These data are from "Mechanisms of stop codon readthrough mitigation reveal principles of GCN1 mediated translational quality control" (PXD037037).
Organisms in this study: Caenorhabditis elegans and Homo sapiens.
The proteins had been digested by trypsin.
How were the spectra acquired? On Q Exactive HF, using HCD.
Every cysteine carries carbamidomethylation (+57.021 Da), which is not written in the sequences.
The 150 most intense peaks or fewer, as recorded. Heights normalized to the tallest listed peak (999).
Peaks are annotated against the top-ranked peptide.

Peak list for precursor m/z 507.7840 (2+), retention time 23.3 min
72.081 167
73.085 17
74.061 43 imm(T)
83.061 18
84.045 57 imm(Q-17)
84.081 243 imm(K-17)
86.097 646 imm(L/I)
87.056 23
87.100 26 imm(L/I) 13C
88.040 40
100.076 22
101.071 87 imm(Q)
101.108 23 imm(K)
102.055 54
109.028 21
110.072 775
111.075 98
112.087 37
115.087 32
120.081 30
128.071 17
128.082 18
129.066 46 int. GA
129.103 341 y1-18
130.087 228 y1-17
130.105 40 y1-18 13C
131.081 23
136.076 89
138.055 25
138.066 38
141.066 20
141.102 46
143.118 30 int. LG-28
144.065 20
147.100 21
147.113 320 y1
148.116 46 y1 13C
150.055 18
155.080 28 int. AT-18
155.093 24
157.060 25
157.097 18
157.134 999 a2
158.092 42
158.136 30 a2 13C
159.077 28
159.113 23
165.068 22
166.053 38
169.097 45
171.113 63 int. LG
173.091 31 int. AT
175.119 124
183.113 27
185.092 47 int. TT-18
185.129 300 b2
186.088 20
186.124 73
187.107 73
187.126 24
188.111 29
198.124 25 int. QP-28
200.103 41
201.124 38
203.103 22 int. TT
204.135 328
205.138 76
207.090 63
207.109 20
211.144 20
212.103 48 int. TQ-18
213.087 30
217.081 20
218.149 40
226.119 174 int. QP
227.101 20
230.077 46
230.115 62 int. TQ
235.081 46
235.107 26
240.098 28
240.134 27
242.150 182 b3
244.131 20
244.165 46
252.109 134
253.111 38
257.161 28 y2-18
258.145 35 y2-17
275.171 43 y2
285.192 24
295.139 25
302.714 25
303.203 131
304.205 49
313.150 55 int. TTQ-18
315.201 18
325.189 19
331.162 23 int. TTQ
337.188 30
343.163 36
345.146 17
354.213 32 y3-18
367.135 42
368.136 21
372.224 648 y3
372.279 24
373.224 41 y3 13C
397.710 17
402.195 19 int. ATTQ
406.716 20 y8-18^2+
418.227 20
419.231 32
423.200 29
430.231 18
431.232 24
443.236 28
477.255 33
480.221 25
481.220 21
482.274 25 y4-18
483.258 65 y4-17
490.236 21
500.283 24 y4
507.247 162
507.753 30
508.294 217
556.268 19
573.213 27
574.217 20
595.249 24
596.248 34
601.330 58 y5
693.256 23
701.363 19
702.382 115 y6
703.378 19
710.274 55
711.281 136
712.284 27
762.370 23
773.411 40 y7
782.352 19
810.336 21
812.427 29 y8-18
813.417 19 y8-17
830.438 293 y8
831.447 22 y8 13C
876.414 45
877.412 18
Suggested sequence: ALGATTQPQK
Chance of being right: 0.99
Molecular formula: C43H75N13O15 | Theoretical neutral mass: 1013.5506 Da | Precursor error: +2.8 ppm | Intensity explained: 53% | Backbone bonds with an ion: 8 of 9 | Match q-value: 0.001 | Precursor neutral mass: 1013.553 Da | Peptide ends: one end was not made by the enzyme | Stretches of unproven order: A1-L2